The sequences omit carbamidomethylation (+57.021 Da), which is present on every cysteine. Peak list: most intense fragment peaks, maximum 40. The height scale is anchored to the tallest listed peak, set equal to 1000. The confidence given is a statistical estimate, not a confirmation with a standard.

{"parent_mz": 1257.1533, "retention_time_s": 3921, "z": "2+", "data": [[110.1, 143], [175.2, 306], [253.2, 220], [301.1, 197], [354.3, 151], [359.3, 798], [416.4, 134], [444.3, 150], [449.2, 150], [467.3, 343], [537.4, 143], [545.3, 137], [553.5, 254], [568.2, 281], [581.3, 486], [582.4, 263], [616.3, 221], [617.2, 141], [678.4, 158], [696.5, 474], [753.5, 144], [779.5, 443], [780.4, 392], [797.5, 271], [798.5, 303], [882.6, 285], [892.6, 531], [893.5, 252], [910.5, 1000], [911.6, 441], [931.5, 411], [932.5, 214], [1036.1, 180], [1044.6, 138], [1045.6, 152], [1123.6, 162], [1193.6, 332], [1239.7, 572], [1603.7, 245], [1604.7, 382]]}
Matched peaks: y1 175.2; y3 359.3; y5 545.3; y9 931.5; y10 1044.6; y15 1603.7; y22^2 1193.6; b4 444.3; b5 581.3; b7 797.5; b8 910.5; b6-H2O 678.4; b7-H2O 779.5; b8-H2O 892.6; a4 416.4; a5 553.5; a8 882.6; b6 or y13^2 696.5; immonium H 110.1; b8+i 911.6; y9+i 932.5
Match: KTTLHDTIPDYALIGTNNADIAR, secure
Mods: none
Mass error: -0.0 ppm
Matched intensity: 61%
Backbone bonds with an ion: 10 of 22
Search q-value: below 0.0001
Source protein: Putative virion structural protein 21 (SPN3US_0203, G5DEU6)
Position in protein: 365-387
Protein's organism: Salmonella phage
Residues whose order the peaks leave open: T2-L4, D6-T7, P9-L13, G15-N18, A19-D20, I21-A22

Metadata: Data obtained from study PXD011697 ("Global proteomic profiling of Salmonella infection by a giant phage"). The sample derives from Salmonella phage SPN3US. Experimental condition: material: cells; medium: M9CA medium with glucose. Digestion enzyme: trypsin. Spectra from Orbitrap Fusion Lumos. Fragment masses are of low resolution, good to about 0.5 m/z.